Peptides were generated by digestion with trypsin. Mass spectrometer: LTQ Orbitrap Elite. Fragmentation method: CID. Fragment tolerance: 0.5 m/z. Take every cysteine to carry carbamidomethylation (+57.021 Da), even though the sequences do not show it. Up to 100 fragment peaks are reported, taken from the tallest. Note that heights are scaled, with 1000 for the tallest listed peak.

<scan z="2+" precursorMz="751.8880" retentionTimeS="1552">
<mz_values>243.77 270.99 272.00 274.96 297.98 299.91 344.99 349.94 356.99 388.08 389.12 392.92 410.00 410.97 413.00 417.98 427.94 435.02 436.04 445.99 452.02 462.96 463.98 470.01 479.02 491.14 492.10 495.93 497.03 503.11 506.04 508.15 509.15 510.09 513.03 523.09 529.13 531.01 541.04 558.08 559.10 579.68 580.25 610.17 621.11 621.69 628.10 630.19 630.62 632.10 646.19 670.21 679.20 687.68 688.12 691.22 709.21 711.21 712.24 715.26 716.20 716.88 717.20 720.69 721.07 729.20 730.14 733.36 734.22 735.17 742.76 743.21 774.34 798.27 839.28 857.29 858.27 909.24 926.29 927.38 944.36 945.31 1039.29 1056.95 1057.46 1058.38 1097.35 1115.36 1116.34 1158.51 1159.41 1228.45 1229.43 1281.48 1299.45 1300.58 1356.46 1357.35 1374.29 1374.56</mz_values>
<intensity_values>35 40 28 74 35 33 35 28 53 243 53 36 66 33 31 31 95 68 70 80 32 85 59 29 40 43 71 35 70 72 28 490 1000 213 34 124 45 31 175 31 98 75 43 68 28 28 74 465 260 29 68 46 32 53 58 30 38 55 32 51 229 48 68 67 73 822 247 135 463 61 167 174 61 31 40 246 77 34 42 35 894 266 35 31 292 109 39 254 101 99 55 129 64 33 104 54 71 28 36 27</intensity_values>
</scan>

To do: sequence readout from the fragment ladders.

The 2+ precursor at m/z 751.8880 corresponds to a neutral mass of 1501.761 Da.

Starting from water plus a proton (19.018), the y series reads from the C-terminus:
y? 274.96: +255.94 = perhaps K/Q + K/Q
y? 388.08: +113.12 = L/I
y? 503.11: +115.03 = D
y? 632.10: +128.99 = E
y? 729.20: +97.10 = P
y? 857.29: +128.09 = K/Q
y? 944.36: +87.07 = S
y? 1057.46: +113.10 = L/I
y? 1158.51: +101.05 = T
y? 1374.56: +216.05 = a mass that would fit D + T, or E + S
Beyond the last y ion, up to the whole peptide (MH+): 128.21 = a mass that would fit K/Q, or A + G

The b ions, taken from the N-terminus, build up from a proton (1.007):
b? 344.99: +343.98 = a gap of unknown composition
b? 445.99: +101.00 = T
b? 559.10: +113.11 = L/I
b? 646.19: +87.09 = S
b? 774.34: +128.15 = K/Q
b? 1115.36: +341.02 = a gap of unknown composition
b? 1228.45: +113.09 = L/I
b? 1299.45: +71.00 = A
Beyond the last b ion, up to the whole peptide (MH+, less water): 185.31 = a mass that would fit A + N, or G + K/Q

Combined: {128.21}{216.05}TLS(K/Q)PEDLA{185.31}. These steps give only the mass of each gap. Read L as L or I.

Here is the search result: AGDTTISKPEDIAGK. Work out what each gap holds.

128.21: AG, 128.059 by calculation
216.05: DT, 216.075 by calculation
185.31: GK, 185.116 by calculation
Total: 1501.762 Da calculated, 1501.761 Da from the precursor.

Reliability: near certain, 99%
Peak identities: 944.36 [y9] | 729.20 [y7] | 630.19 [y12(2+)] | 1057.46 [y10] | 945.31 [y9 13C] | 1115.36 [b11] | 730.14 [y7 13C] | 857.29 [y8] | 388.08 [y4] | 716.20 [y14(2+)] | 541.04 [b6-H2O] | 742.76 [p-H2O(2+)] | 1228.45 [b12] | 1058.38 [y10 13C] | 1299.45 [b13] | 1116.34 [b11 13C] | 1158.51 [y11] | 559.10 [b6] | 427.94 [b5-H2O] | 445.99 [b5] | 858.27 [y8 13C] | 628.10 [b7-H2O] | 274.96 [y3] | 503.11 [y5] | 646.19 [b7] | 1229.43 [b12 13C] | 774.34 [b8] | 1159.41 [y11 13C] | 711.21 [y7-H2O] | 1300.58 [b13 13C] | 389.12 [y4 13C] | 926.29 [y9-H2O] | 839.28 [y8-H2O] | 1097.35 [b11-H2O] | 344.99 [b4] | 1281.48 [b13-H2O] | 417.98 [a5] | 632.10 [y6] | 1374.56 [y13]